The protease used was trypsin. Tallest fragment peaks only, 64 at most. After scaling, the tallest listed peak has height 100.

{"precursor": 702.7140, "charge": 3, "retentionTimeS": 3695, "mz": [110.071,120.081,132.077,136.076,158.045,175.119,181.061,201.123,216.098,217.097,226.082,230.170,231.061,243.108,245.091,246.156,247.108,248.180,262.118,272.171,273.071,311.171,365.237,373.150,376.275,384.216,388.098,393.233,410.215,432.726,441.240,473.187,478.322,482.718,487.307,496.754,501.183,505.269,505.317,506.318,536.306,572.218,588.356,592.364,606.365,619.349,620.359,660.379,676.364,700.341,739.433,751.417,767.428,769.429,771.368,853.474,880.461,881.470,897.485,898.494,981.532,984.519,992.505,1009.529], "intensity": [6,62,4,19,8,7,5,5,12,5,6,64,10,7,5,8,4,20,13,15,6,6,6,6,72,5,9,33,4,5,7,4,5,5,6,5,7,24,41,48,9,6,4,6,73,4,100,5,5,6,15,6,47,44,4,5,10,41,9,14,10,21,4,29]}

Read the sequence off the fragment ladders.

Precursor record: m/z 702.7140 | charge 3+ | neutral mass 2105.120 Da.

Take water plus a proton (19.018) as the start and read the y series from the C-terminus:
y1 376.275: +357.257 = K(+229.16)
y2 505.317: +129.042 = E
y3 606.365: +101.048 = T
y4 769.429: +163.064 = Y
y5 897.485: +128.056 = Q
y6 984.519: +87.034 = S
Taking the last y ion from MH+ leaves 1121.61 = an open gap

Starting from a proton (1.007), the b series reads from the N-terminus:
b1 393.233: +392.226 = Y with the terminal +229.16
b2 506.318: +113.085 = L/I
b3 620.359: +114.041 = N
b4 767.428: +147.069 = F
b5 881.470: +114.042 = N
b6 1009.529: +128.059 = Q

Given the precursor mass, the b ion at 1009.529 and the y ion at 984.519 break bonds that are 113.09 apart: L/I

Sequence matched: [TMT6plex]-YLNFNQLSQYTEK[TMT6plex] (theoretical mass 2105.120 Da). The mass differences alone cannot distinguish L from I.

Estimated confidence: firm
Labelled peaks: 376.275 -> y1, 505.317 -> y2, 606.365 -> y3, 769.429 -> y4, 897.485 -> y5, 984.519 -> y6, 393.233 -> b1, 506.318 -> b2, 620.359 -> b3, 767.428 -> b4, 881.470 -> b5, 1009.529 -> b6, 487.307 -> y2-H2O, 588.356 -> y3-H2O, 751.417 -> y4-H2O, 880.461 -> y5-NH3, 992.505 -> b6-NH3, 365.237 -> a1, 478.322 -> a2, 592.364 -> a3, 739.433 -> a4, 853.474 -> a5, 981.532 -> a6, 201.123 -> int. LS, 216.098 -> int. SQ, 243.108 -> int. NQ, 262.118 -> int. NF, 120.081 -> immonium F, 136.076 -> immonium Y, 230.170 -> whole tag